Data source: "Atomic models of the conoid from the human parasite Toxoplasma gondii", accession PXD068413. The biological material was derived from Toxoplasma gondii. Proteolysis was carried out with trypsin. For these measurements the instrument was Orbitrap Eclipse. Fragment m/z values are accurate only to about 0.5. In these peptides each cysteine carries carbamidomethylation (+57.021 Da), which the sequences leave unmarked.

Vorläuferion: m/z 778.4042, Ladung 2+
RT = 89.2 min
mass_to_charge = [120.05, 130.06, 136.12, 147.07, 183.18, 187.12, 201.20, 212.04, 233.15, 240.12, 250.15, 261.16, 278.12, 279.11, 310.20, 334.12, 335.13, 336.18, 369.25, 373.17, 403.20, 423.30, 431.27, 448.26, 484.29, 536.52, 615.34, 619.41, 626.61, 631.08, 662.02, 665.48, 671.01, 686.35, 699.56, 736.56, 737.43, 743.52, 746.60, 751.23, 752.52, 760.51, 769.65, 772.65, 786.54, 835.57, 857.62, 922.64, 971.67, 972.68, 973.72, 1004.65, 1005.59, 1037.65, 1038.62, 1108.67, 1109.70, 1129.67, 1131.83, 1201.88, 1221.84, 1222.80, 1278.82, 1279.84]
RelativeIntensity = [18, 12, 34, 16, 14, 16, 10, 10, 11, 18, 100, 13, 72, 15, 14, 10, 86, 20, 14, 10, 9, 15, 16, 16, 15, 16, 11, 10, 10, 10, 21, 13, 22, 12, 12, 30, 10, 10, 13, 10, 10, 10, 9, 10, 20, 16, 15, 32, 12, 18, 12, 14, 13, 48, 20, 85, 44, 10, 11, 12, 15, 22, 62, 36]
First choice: NYGLADSVAEILYK [near certain]
Mods: none; Formula: C71H110N16O23; Precursor error: +0.6 ppm; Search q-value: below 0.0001; Protein match: Ankyrin repeat-containing protein (TGME49_216680, S8EQB0); Protein positions: 289-302; Species: Toxoplasma gondii
Matched peaks:
m/z 147.07: y(1)
m/z 310.20: y(2)
m/z 423.30: y(3)
m/z 536.52: y(4)
m/z 665.48: y(5)
m/z 736.56: y(6)
m/z 835.57: y(7)
m/z 922.64: y(8)
m/z 1037.65: y(9)
m/z 1108.67: y(10)
m/z 1221.84: y(11)
m/z 1278.82: y(12)
m/z 278.12: b(2)
m/z 335.13: b(3)
m/z 448.26: b(4)
m/z 261.16: b(2)-NH3
m/z 431.27: b(4)-NH3
m/z 250.15: a(2)
m/z 769.65: parent-H2O++
m/z 136.12: immonium Y
m/z 737.43: y(6) isotope
m/z 1038.62: y(9) isotope
m/z 1109.70: y(10) isotope
m/z 1279.84: y(12) isotope